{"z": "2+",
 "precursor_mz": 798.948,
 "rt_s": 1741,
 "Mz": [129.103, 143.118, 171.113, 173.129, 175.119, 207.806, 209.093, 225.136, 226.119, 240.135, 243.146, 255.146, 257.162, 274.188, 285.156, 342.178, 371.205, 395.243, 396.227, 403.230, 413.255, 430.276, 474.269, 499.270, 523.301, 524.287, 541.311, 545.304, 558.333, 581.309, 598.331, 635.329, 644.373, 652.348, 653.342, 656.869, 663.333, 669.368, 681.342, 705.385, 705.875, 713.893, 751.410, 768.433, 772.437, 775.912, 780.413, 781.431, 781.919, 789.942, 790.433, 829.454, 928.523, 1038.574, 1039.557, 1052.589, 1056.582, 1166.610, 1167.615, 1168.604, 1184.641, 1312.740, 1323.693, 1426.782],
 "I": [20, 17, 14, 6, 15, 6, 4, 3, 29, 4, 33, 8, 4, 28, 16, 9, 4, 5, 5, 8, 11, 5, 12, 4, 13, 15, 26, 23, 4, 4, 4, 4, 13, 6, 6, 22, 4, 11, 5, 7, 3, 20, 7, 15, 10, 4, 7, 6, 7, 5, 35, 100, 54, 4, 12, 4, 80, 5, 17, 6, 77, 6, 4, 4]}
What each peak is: 175.119 = y1 +R; 274.188 = y2 +V; 403.230 = y3 +E; 474.269 = y4 +A; 545.304 = y5 +A; 644.373 = y6 +V; 772.437 = y7 +Q; 829.454 = y8 +G; 928.523 = y9 +V; 1056.582 = y10 +Q; 1184.641 = y11 +Q; 1312.740 = y12 +K; 656.869 = y12++; 1426.782 = y13 +N; 713.893 = y13++; 171.113 = b2 +GI; 285.156 = b3 +N; 413.255 = b4 +K; 541.311 = b5 +Q; 669.368 = b6 +Q; 768.433 = b7 +V; 1052.589 = b10 +GQV; 1323.693 = b13 +AAE; 1038.574 = y10-H2O; 1039.557 = y10-NH3; 1167.615 = y11-NH3; 705.385 = y13-NH3++; 395.243 = b4-H2O; 396.227 = b4-NH3; 523.301 = b5-H2O; 524.287 = b5-NH3; 652.348 = b6-NH3; 751.410 = b7-NH3; 143.118 = a2; 257.162 = a3; 789.942 = p-H2O++; 790.433 = p-NH3++; 243.146 = internal-NK; 371.205 = internal-NKQ
Proposed sequence: GINKQQVGQVAAEVR
Probability: 99%
Not ruled out: none
Matched intensity: 82% | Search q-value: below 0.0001 | Neutral mass: 1595.881 Da | Stretches of unproven order: G1-I2

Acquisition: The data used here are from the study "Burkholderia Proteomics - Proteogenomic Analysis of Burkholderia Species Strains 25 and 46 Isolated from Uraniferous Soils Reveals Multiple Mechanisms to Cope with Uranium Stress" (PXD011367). The sample comes from Burkholderia sp. H5.7(2011). Protease used: trypsin. The mass spectrometer was Q Exactive.